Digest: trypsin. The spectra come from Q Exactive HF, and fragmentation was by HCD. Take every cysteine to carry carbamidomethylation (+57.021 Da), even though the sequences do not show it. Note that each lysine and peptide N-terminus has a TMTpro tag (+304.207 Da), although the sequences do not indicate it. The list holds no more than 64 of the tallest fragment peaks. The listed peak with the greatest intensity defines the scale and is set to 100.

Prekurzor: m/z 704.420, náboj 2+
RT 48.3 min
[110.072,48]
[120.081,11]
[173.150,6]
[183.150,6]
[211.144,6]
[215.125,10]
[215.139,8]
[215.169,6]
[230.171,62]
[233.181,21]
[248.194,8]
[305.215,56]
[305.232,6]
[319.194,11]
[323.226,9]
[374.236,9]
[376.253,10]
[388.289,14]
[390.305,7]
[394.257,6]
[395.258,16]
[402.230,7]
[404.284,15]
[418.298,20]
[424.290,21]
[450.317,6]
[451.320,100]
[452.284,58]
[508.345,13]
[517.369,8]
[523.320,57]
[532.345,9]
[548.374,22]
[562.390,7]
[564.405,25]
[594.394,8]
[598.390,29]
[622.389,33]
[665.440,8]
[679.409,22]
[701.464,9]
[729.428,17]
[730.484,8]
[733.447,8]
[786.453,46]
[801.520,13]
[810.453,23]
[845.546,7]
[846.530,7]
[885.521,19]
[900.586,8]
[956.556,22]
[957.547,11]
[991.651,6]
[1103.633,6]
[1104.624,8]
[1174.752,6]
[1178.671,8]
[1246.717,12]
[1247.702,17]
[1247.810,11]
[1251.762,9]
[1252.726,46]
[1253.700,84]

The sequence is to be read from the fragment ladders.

The precursor at m/z 704.420, charge 2+, has a neutral mass of 1406.825 Da.

Starting from water plus a proton (19.018), the y series reads from the C-terminus:
y1 451.320: +432.302 = K(+304.21)
y2 598.390: +147.070 = F
y3 729.428: +131.038 = M
y4 786.453: +57.025 = G
y5 885.521: +99.068 = V
y6 956.556: +71.035 = A
Remainder from the last y ion to MH+: 451.28 = F with the terminal +304.21

From a start of one proton (1.007), the b ions read from the N-terminal end:
b1 452.284: +451.277 = F with the terminal +304.21
b2 523.320: +71.036 = A
b3 622.389: +99.069 = V
b4 679.409: +57.020 = G
b5 810.453: +131.044 = M
Last b -> MH+ - H2O (whole peptide): 579.37 = possibly F + K(+304.21)

The match is FAVGMFK (calculated mass 1406.824 Da).

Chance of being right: 99%
Ions assigned: 451.320 -> y1, 452.284 -> b1, 523.320 -> b2, 305.215 -> tag ion, 786.453 -> y4, 622.389 -> b3, 598.390 -> y2, 810.453 -> b5, 956.556 -> y6, 679.409 -> b4, 424.290 -> a1, 885.521 -> y5, 729.428 -> y3, 120.081 -> imm(F), 594.394 -> a3